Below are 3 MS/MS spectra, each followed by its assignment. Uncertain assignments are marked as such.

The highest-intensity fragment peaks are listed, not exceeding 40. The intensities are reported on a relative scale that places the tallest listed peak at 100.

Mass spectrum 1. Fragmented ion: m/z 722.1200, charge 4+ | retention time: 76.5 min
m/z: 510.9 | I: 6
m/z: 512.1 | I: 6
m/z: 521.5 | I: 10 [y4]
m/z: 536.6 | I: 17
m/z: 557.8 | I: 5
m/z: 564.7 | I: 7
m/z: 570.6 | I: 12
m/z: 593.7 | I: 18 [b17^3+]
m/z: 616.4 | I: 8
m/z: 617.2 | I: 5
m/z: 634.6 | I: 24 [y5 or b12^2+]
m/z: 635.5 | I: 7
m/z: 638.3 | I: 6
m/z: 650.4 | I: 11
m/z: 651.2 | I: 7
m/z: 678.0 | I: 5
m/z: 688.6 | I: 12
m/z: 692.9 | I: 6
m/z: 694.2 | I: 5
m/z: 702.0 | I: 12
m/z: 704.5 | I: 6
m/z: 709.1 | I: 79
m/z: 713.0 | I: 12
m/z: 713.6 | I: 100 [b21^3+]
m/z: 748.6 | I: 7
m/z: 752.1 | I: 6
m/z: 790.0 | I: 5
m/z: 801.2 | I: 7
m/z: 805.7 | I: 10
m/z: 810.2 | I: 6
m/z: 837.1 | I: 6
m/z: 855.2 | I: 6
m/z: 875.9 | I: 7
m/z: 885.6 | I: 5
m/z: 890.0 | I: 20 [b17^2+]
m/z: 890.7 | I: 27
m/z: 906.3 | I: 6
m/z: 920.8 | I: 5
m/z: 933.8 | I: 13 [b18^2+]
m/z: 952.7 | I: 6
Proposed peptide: KIEPELDGSAQVTSHDASTN(deam)GLINFIK
P(correct): 40%
Runners-up: KIEPELDGSAQVTSHDASTNGLIN(deam)FIK (prob. 15%)
The peaks do not settle the modification site.

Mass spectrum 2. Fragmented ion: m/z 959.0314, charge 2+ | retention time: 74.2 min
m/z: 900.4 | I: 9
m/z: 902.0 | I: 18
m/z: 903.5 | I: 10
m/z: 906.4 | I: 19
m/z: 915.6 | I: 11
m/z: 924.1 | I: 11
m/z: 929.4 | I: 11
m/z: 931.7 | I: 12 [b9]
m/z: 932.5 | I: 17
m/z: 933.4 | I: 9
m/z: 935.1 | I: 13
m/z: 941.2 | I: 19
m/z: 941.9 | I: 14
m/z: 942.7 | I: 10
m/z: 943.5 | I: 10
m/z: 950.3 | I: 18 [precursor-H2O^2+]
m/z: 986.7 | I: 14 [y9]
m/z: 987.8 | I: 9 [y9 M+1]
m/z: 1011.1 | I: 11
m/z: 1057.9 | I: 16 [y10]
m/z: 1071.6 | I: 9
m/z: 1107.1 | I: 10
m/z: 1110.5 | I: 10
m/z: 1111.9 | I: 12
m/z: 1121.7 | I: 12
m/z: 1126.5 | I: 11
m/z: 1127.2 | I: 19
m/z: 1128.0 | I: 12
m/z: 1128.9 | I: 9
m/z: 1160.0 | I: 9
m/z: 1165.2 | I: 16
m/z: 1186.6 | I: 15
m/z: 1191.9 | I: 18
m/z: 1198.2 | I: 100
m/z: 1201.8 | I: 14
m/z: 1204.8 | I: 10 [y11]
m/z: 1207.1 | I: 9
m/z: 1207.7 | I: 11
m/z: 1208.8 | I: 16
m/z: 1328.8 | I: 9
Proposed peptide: KPGMVVTFAPVNVTTEVK
P(correct): 55%

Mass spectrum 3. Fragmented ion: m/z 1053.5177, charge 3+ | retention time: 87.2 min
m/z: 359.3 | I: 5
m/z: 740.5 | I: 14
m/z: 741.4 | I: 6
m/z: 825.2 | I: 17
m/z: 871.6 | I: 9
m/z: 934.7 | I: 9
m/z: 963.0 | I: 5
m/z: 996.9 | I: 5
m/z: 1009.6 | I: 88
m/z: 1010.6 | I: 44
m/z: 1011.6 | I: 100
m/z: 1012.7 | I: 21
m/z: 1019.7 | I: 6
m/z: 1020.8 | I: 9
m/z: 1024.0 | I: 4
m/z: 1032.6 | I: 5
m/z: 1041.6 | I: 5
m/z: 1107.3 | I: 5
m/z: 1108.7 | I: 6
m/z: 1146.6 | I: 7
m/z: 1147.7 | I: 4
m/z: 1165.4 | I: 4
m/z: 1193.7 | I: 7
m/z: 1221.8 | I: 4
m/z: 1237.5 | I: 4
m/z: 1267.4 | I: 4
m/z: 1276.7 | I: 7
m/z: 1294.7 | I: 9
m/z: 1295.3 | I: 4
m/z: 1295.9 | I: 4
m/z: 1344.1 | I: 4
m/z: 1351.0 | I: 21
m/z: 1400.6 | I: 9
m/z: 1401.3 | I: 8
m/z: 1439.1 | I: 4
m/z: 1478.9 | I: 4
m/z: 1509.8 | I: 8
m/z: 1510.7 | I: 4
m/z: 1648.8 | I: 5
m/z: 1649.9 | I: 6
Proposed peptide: none found

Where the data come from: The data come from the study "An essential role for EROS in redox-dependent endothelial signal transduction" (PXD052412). Organism of origin: Homo sapiens. Experimental condition: strain: HUVEC; material: cells. Proteolytic enzyme: trypsin. Which instrument and fragmentation? LTQ Orbitrap Elite and CID. Fragment tolerance: 0.5 m/z.